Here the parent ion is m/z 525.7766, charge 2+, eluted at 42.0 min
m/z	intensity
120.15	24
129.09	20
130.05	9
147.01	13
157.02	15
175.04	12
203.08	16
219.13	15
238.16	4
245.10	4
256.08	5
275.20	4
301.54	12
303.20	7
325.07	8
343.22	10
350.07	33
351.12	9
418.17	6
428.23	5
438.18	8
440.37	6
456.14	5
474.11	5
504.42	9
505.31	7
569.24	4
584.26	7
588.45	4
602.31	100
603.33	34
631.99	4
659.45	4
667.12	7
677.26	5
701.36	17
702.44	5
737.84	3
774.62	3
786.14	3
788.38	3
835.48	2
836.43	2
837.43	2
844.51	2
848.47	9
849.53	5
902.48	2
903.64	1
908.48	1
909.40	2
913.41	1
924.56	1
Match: SDFVPSASIK
Est. probability: 99%
Other candidates: none in contention
Modifications: none; Chemical formula: C47H75N11O16; Precursor error: -0.6 ppm; Explained intensity: 63%; Cleavages seen: 5 of 9; Neutral mass: 1049.539 Da
Marked peaks: 120.15 (Imm-F); 129.09 (y1-H2O+); 147.01 (y1+); 175.04 (a2+); 203.08 (b2+); 301.54 (y6++); 350.07 (b3+); 351.12 (b3+ 13C); 418.17 (y4+); 584.26 (y6-H2O+); 602.31 (y6+); 603.33 (y6+ 13C); 701.36 (y7+); 702.44 (y7+ 13C); 848.47 (y8+); 849.53 (y8+ 13C)

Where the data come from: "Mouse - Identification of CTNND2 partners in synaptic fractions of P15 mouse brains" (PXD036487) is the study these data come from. Source organism: Mus musculus. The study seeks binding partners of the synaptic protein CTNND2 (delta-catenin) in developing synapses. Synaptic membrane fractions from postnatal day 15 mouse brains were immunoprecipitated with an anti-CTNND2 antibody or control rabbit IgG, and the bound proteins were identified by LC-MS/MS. Sample conditions: strain: Swiss; material: brain synaptic membrane fraction; time: postnatal day 15. Enzyme used for proteolysis: trypsin. Measured on Orbitrap Fusion (HCD). Expect fragment mass errors of up to 0.5 m/z.